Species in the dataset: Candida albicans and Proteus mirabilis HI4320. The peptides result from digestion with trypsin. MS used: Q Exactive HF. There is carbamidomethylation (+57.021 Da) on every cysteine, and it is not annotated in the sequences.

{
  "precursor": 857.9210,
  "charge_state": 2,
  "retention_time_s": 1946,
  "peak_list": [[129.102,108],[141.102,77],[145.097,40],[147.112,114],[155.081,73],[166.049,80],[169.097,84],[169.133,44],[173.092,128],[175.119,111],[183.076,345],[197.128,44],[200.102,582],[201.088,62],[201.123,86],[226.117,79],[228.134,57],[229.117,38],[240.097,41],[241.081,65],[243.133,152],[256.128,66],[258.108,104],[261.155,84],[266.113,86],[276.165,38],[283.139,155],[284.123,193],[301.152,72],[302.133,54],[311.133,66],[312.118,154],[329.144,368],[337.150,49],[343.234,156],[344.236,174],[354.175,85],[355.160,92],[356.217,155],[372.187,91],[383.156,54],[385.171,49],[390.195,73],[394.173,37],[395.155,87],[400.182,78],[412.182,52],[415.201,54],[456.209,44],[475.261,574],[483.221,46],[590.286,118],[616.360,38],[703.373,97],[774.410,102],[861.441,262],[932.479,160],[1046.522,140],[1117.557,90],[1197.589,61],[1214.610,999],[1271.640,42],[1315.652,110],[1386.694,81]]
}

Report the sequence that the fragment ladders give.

Neutral mass 1713.827 Da (precursor m/z 857.9210, 2+).

Take water plus a proton (19.018) as the start and read the y series from the C-terminus:
y1 175.119: +156.101 = R
y2 276.165: +101.046 = T
y4 475.261: +199.096 = a gap that fits A + Q (order open)
y5 590.286: +115.025 = D
y6 703.373: +113.087 = L/I
y7 774.410: +71.037 = A
y8 861.441: +87.031 = S
y9 932.479: +71.038 = A
y10 1046.522: +114.043 = N
y11 1117.557: +71.035 = A
y12 1214.610: +97.053 = P
y13 1315.652: +101.042 = T
y14 1386.694: +71.042 = A
Taking the last y ion from MH+ leaves 328.14 = an open gap

Stepping through the b ions from the N-terminus, beginning from a proton (1.007):
b2 200.102: +199.095 = a gap that fits A + Q (order open)
b3 329.144: +129.042 = E
b4 400.182: +71.038 = A

Reading, N- to C-terminus: [199.095 Da]EATPANASALD[199.096 Da]TR (unresolved stretches are given as masses). Each L may be isoleucine.

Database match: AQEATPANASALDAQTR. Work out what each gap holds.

Gap 199.095 -> AQ (199.096)
Gap 199.096 -> AQ (199.096)
Its calculated mass is 1713.828 Da, and the precursor gives 1713.827.

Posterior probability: 99%
Peak annotations: y1 (175.119), y2 (276.165), y4 (475.261), y5 (590.286), y6 (703.373), y7 (774.410), y8 (861.441), y9 (932.479), y10 (1046.522), y11 (1117.557), y12 (1214.610), y13 (1315.652), y14 (1386.694), b2 (200.102), b3 (329.144), b4 (400.182), y12-NH3 (1197.589), b2-NH3 (183.076), b3-H2O (311.133), b3-NH3 (312.118), b4-NH3 (383.156), b5-H2O (483.221), a3 (301.152), a4 (372.187), internal PA-CO (141.102), internal AT-CO (145.097), internal AT-H2O (155.081), internal PA (169.097), internal AT (173.092), internal EA (201.088), internal LD-CO (201.123), internal LD (229.117), internal QE-H2O (240.097), internal QE (258.108), internal PAN (283.139), internal EAT-H2O (284.123), internal EAT (302.133), internal PANA (354.175)